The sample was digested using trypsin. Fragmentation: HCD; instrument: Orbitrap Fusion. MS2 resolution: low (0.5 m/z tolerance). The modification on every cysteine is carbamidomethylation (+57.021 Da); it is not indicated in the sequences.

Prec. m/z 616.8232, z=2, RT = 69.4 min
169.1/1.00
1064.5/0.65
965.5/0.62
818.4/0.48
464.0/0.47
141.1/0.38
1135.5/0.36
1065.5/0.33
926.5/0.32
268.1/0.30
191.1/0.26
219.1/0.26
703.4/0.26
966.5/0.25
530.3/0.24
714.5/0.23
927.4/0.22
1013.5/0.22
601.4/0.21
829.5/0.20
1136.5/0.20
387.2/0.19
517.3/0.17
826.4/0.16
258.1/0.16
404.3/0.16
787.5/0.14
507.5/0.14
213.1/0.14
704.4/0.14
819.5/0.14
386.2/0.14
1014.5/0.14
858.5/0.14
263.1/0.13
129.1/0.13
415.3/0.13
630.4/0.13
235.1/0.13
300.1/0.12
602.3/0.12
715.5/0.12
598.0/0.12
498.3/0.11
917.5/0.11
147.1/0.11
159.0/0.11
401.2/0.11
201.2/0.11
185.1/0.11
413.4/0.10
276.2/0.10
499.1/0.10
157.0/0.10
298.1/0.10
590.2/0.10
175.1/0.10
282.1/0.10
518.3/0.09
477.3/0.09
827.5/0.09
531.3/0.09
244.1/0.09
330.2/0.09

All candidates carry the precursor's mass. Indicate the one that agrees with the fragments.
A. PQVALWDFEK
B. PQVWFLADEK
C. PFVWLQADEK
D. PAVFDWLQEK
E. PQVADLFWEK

PAVFDWLQEK, listed as D. Matched b and y ions per candidate: 3 for A, 3 for B, 6 for C, 14 for D and 3 for E.

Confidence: 90%
Peaks accounted for:
ion	m/z
y1+	147.1
y2+	276.2
y3+	404.3
y4+	517.3
y5+	703.4
y6+	818.4
y7+	965.5
y8+	1064.5
y9+	1135.5
b2+	169.1
b3+	268.1
b4+	415.3
b5+	530.3
b7+	829.5
y1-H2O+	129.1
y2-H2O+	258.1
y3-H2O+	386.2
a2+	141.1
a4+ or y3-NH3+	387.2
immonium W	159.0
b5+ isotope	531.3
y5+ isotope	704.4
y6+ isotope	819.5
y7+ isotope	966.5
y8+ isotope	1065.5
y9+ isotope	1136.5